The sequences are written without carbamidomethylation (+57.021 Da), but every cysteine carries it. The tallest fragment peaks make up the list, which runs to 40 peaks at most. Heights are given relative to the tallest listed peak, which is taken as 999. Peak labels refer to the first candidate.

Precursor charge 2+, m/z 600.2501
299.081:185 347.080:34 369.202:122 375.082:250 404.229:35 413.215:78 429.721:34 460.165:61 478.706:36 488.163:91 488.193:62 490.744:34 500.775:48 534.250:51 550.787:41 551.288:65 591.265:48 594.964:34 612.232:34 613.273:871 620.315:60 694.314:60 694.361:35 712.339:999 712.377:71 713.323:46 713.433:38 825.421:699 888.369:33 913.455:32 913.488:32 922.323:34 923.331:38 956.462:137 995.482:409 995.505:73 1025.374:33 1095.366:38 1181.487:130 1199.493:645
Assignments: 369.202 is y3 +GHR, 613.273 is y5 +DE, 712.339 is y6 +V, 825.421 is y7 +I, 413.215 is y7^2+, 956.462 is y8 +M, 375.082 is b2 +Y[Phospho]M, 488.163 is b3 +I, 1025.374 is b8, 347.080 is a2, 460.165 is a3, 1199.493 is precursor
Likeliest peptide: Y[Phospho]MIVDEGHR
Confidence: 99%
Molecular formula: C48H75N14O18PS
Mass error: +1.2 ppm
Bond coverage: 6 of 8
Residues whose order the peaks leave open: D5-E6, G7-H8

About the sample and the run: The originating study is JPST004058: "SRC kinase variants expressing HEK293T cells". Sampled organism(s): Homo sapiens. Recorded for this sample: strain: HEK293T; material: cell lysate; extract: TiO2 phosphopeptide enrichment. The sample was digested using trypsin.